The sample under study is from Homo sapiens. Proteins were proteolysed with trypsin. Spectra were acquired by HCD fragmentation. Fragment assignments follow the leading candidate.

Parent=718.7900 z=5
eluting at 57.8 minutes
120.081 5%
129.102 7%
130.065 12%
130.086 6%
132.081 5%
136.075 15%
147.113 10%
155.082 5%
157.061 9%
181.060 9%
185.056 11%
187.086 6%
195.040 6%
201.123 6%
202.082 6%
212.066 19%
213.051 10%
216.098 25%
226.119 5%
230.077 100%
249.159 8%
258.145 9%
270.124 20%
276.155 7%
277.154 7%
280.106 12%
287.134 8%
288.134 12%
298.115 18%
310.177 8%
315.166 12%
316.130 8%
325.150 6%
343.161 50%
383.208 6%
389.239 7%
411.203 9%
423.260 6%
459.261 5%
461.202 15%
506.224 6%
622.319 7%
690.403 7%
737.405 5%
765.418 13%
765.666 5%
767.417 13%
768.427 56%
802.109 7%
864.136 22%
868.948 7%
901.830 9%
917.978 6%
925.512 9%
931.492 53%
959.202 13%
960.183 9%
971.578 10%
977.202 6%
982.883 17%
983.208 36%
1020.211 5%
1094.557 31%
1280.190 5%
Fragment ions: 147.11 -> y1 +K | 276.16 -> y2 +E | 389.24 -> y3 +L | 690.40 -> y6 +TSI | 971.58 -> y9 +PAI | 767.42 -> y13++ | 917.98 -> y16++ +VSD | 768.43 -> y20+++ | 802.11 -> y21+++ +T | 864.14 -> y22+++ +W | 901.83 -> y23+++ +I | 925.51 -> y24+++ +A | 959.20 -> y25+++ +T | 316.13 -> b2 +EW | 129.10 -> y1-H2O | 130.09 -> y1-NH3 | 258.15 -> y2-H2O | 298.12 -> b2-H2O | 411.20 -> b3-H2O | 288.13 -> a2 | 287.13 -> int. SQA | 136.08 -> imm. Y
Ranked matches:
1) EWISQATAIWTARKIVSDYQRDPAITSILEK (confidence 90%)
PTMs: none; From protein: Carboxypeptidase A4 (CPA4, Q9UI42); Location: 184-214; Measured neutral mass: 3588.914 Da